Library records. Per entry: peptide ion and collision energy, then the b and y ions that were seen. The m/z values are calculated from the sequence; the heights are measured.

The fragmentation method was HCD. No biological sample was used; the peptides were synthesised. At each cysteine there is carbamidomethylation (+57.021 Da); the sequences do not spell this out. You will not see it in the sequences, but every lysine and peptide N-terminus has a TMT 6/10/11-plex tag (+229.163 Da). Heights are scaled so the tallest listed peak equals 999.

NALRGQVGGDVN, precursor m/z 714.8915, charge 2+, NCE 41
```
133.061	120 = y1
232.129	20 = y2
344.213	100 = b1
415.250	150 = b2
435.261	40 = b6^2+
484.796	20 = b7^2+
513.306	40 = b8^2+
528.334	160 = b3
541.817	30 = b9^2+
599.331	999 = b10^2+
648.865	40 = b11^2+
684.435	20 = b4
741.457	90 = b5
869.515	30 = b6
1014.533	10 = y10
1025.605	20 = b8
1082.627	20 = b9
1085.570	30 = y11
1197.654	130 = b10
```

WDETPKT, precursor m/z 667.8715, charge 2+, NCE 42
```
416.250	260 = b1
477.323	90 = y2
531.276	839 = b2
574.376	999 = y3
608.342	40 = b6^2+
660.319	679 = b3
675.424	200 = y4
761.367	430 = b4
804.466	140 = y5
919.493	130 = y6
```

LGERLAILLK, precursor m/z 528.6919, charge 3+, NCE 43
```
343.213	539 = b4^2+
343.254	180 = b1
376.276	999 = y1
399.755	70 = b5^2+
400.276	140 = b2
435.274	170 = b6^2+
489.360	999 = y2
491.816	270 = b7^2+
528.379	350 = y7^2+
548.358	320 = b8^2+
602.444	779 = y3
604.900	130 = b9^2+
621.411	230 = y9^2+
685.419	40 = b4
786.565	220 = y5
798.503	30 = b5
869.541	60 = b6
899.649	140 = y6
982.625	60 = b7
1095.709	80 = b8
```

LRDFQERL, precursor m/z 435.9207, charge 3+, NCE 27
```
307.695	999 = b3^2+
417.246	91 = y3
509.780	182 = b6^2+
692.373	363 = y5
```